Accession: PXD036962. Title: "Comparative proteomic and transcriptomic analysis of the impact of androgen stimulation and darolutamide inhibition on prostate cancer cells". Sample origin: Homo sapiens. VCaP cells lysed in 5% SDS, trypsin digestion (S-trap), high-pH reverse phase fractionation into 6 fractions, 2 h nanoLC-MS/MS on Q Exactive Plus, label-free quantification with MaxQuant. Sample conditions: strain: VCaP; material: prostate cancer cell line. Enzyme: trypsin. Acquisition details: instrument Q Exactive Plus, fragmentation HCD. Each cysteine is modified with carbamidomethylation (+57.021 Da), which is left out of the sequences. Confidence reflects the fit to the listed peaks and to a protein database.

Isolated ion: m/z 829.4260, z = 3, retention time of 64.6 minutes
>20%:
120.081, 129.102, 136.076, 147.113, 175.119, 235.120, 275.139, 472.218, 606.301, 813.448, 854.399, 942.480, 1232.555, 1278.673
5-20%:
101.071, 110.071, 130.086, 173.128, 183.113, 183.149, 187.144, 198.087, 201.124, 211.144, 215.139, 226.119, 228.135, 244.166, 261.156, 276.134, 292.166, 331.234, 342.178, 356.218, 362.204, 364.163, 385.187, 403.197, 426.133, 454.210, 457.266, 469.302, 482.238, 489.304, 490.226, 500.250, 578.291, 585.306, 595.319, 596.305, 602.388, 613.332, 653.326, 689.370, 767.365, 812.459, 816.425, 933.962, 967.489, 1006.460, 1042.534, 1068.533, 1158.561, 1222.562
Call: (fo)-VFQSLPHENKPLTLSNYQTNK
Conf.: 0.90
Chemical formula: C111H172N30O35; Calculated mass: 2485.2601 Da; Bonds covered: 13 of 20; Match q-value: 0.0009; Taxon: Homo sapiens
Marked peaks: 120.081 = imm(F), 472.218 = b4-H2O+, 129.102 = y1-H2O+, 275.139 = b2+, 136.076 = imm(Y), 942.480 = y16++, 1278.673 = y11+, 606.301 = internal-PHENK, 235.120 = internal-PH, 147.113 = y1+, 854.399 = y7+, 1068.533 = y9+, 101.071 = imm(Q), 201.124 = internal-SL, 403.197 = b3+, 276.134 = internal-FQ, 967.489 = y8+, 490.226 = b4+, 362.204 = y3+, 261.156 = y2+, 110.071 = imm(H), 173.128 = internal-SL-CO, 385.187 = b3-H2O+, 130.086 = y1-NH3+, 183.149 = internal-LP-CO, 364.163 = internal-PHE, 215.139 = internal-LT, 653.326 = y5+, 933.962 = y16-NH3++, 187.144 = internal-LT-CO, 211.144 = internal-LP, 1042.534 = y18++, 585.306 = b5-H2O+, 816.425 = y14-H2O++, 767.365 = y6+, 183.113 = internal-SL-H2O